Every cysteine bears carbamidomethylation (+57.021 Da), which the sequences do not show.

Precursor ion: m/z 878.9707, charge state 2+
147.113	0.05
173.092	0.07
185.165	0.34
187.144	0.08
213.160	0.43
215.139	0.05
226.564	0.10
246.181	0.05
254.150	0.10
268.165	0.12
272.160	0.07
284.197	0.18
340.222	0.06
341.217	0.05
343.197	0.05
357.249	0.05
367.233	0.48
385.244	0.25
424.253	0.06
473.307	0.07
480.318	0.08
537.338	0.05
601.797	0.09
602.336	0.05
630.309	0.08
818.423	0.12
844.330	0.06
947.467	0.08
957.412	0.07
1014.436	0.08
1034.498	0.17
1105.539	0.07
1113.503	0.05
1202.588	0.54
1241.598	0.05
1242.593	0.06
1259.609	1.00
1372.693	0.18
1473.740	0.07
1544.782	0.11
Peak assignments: y(1) +K at 147.113, y(2) +V at 246.181, y(4) +NI at 473.307, y(7) +SEE at 818.423, y(8) +E at 947.467, y(9) +S at 1034.498, y(10) +A at 1105.539, y(11) +P at 1202.588, y(11)(2+) at 601.797, y(12) +G at 1259.609, y(12)(2+) at 630.309, y(13) +I at 1372.693, y(14) +T at 1473.740, y(15) +A at 1544.782, b(2) +IV at 213.160, b(3) +A at 284.197, b(4) +T at 385.244, y(12)-H2O at 1241.598, y(12)-NH3 at 1242.593, b(4)-H2O at 367.233, b(5)-H2O at 480.318, b(6)-H2O at 537.338, a(2) at 185.165, a(4) at 357.249, int(AT) at 173.092, int(TI-CO) at 187.144, int(TI) at 215.139, int(VAT-H2O) at 254.150, int(IGP) at 268.165, int(VAT) at 272.160, int(ATIG) at 343.197
Match: IVATIGPASESEENIVK, 0.99
PTMs: none
Formula: C76H129N19O28
Intensity explained: 90%
Backbone bonds with an ion: 12 of 16
Protein: Pyruvate kinase (Ferpe_1273, H9UCW0)
Organism: Fervidobacterium pennivorans

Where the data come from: Species: Fervidobacterium pennivorans DSM 9078. Conditions of this sample: strain: DSM 9078; genome: CP003260. Enzyme used for proteolysis: trypsin. Note that the instrument was Orbitrap Exploris 480.